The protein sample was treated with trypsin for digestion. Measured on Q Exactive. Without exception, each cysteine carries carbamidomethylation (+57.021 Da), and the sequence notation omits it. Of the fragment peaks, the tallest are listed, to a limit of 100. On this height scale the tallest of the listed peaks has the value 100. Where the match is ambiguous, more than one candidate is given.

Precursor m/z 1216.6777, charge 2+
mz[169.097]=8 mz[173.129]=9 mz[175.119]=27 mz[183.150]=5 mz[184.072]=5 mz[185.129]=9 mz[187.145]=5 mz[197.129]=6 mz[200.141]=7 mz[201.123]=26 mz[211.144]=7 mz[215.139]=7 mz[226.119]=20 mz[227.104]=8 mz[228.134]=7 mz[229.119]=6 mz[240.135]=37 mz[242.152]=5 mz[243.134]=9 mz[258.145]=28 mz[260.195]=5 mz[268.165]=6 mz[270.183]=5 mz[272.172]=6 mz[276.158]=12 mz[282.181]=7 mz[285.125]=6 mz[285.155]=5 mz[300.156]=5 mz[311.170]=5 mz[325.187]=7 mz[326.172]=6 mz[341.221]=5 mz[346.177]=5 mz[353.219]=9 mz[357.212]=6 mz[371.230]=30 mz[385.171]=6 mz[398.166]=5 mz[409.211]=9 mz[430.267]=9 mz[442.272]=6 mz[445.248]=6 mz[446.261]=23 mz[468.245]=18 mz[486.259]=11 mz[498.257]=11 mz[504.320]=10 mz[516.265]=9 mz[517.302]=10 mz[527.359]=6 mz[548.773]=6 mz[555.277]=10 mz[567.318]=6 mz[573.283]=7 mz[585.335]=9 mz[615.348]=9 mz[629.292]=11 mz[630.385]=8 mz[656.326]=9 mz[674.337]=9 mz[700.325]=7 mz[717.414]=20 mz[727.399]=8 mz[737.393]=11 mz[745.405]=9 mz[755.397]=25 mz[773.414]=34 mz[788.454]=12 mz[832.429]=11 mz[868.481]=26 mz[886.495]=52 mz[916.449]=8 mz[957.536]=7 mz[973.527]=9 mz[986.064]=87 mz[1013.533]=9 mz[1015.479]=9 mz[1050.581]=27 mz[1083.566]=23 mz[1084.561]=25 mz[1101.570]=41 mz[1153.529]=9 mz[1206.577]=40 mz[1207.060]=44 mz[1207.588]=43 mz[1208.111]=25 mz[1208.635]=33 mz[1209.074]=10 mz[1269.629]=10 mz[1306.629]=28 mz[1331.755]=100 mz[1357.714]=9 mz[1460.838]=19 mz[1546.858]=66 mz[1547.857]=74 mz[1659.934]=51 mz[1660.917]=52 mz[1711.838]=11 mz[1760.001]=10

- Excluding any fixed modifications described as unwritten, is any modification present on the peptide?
  No reportable modification.

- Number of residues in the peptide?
  23 residues.

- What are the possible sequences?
  EKLDSTVISQPAIYVASLAAVEK (confidence 99%)

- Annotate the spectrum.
  int. PA 169.10, int. TV-CO 173.13, int. AI 185.13, int. TV 201.12, int. QP 226.12, int. LD 229.12, b(2)-H2O 240.14, int. AAV 242.15, b(2) 258.15, y(2) 276.16, int. PAI 282.18, int. AVE 300.16, b(3)-H2O 353.22, y(3)-H2O 357.21, b(3) 371.23, int. PAIY 445.25, y(4) 446.26, b(4)-H2O 468.25, b(4) 486.26, y(5) 517.30, b(5)-H2O 555.28, b(5) 573.28, int. PAIYVA 615.35, y(6) 630.39, b(6)-H2O 656.33, b(6) 674.34, y(7) 717.41, b(7)-H2O 755.40, b(7) 773.41, y(8) 788.45, b(8)-H2O 868.48, b(8) 886.50, b(9) 973.53, y(10) 1050.58, b(10)-H2O 1083.57, b(10)-NH3 1084.56, b(10) 1101.57, y(13) 1331.76, y(15) 1546.86, y(15) iso1 1547.86, y(16) 1659.93

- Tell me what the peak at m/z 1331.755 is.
  The identity of the m/z 1331.755 peak is y(13): the last 13 residues (PAIYVASLAAVEK), charge 1+.

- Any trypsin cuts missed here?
  1 skipped, after K2.